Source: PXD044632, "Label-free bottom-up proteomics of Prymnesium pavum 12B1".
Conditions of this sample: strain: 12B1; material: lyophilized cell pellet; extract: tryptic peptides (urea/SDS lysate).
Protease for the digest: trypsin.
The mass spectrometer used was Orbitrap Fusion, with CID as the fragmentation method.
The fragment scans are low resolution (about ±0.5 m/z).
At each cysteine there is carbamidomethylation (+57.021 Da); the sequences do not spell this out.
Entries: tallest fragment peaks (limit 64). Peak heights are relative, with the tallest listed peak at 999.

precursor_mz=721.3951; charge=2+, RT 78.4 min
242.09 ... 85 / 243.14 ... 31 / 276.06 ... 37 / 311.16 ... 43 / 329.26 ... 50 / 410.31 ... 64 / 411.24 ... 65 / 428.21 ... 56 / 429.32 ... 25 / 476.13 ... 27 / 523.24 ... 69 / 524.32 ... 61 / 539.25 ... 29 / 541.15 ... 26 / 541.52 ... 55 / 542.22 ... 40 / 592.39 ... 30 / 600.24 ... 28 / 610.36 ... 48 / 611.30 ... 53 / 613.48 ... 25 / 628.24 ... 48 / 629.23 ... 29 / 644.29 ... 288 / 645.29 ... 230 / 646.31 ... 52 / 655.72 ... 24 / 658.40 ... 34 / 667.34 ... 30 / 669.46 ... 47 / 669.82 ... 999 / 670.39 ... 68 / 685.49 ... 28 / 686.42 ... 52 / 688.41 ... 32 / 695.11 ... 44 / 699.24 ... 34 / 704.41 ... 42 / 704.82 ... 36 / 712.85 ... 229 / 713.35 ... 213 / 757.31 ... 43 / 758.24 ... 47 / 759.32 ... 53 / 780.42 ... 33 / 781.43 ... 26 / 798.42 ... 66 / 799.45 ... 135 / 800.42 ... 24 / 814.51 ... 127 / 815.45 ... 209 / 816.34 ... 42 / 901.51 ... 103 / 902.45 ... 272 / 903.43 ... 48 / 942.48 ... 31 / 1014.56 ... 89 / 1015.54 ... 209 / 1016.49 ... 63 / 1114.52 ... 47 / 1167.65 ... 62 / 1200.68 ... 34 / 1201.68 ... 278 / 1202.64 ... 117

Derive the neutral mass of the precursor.
(m/z − 1.00728) × 2 = 1440.776 Da.

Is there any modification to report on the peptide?
Nope.

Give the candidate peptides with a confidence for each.
IQSVLSGLPAAEEK (very strong)

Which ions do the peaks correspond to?
b2 at 242.09; y2 at 276.06; b3-H2O at 311.16; b3 at 329.26; b4-H2O at 410.31; b4-NH3 at 411.24; b4 at 428.21; y4 at 476.13; b5-H2O at 523.24; b6-H2O at 610.36; b6-NH3 at 611.30; y6 at 644.29; b7-H2O at 667.34; b7 at 685.49; p-NH3++ at 713.35; y7 at 757.31; b8-H2O at 780.42; b8 at 798.42; y8 at 814.51; y9 at 901.51; y10 at 1014.56; y12 at 1200.68

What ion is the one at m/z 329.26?
The ion at m/z 329.26 is b3, corresponding to the first 3 residues (IQS), charge 1+.

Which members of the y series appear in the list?
y2, y4, y6, y7, y8, y9, y10 and y12.

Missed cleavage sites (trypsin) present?
No missed cleavages.